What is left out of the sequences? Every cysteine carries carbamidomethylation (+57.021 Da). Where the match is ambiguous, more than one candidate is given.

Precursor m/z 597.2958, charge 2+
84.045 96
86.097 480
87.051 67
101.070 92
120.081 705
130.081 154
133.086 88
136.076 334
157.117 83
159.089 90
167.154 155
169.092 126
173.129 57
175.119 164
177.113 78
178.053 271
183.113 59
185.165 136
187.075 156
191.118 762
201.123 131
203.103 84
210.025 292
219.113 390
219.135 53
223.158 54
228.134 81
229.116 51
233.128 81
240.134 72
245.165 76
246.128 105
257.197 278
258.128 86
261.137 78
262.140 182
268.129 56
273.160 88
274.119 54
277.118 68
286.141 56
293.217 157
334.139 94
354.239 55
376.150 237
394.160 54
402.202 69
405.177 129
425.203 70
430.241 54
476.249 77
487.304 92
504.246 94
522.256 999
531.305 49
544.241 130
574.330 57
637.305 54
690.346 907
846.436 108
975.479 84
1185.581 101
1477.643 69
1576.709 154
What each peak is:
262.140 → y2 +DK
425.203 → y3 +Y
522.256 → y4 +P
690.346 → y6 +PA
846.436 → y8 +GV
975.479 → y9 +E
219.113 → b2 +AF
405.177 → b4 +EG
504.246 → b5 +V
191.118 → a2
476.249 → a5
268.129 → int EGV-18
277.118 → int FE
286.141 → int EGV
334.139 → int FEG
376.150 → int PYD
544.241 → int PAPYD
84.045 → Imm-E-18
120.081 → Imm-F
136.076 → Imm-Y
Top candidate: AFEGVPAPYDK (prob. 99%)
Modified residues: none | Chemical formula: C56H80N12O17 | Calculated monoisotopic mass: 1192.5764 Da | Precursor mass error: +0.5 ppm | Intensity explained: 53% | Bonds covered: 7 of 10 | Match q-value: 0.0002

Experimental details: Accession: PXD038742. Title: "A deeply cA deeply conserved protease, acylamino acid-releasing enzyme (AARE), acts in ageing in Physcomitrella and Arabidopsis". The study examines the role of acylamino acid-releasing enzymes (AARE), proteases acting on oxidized proteins, in plant ageing in the moss Physcomitrella and in Arabidopsis. Proteomics here covers immunoprecipitations of Citrine-tagged PpAARE isoforms from Physcomitrella protonema to identify the tagged protein and its interaction partners, including other AARE isoforms. Sample details: organism: Physcomitrella patens. Cleaved with trypsin. Spectra were acquired on Q Exactive.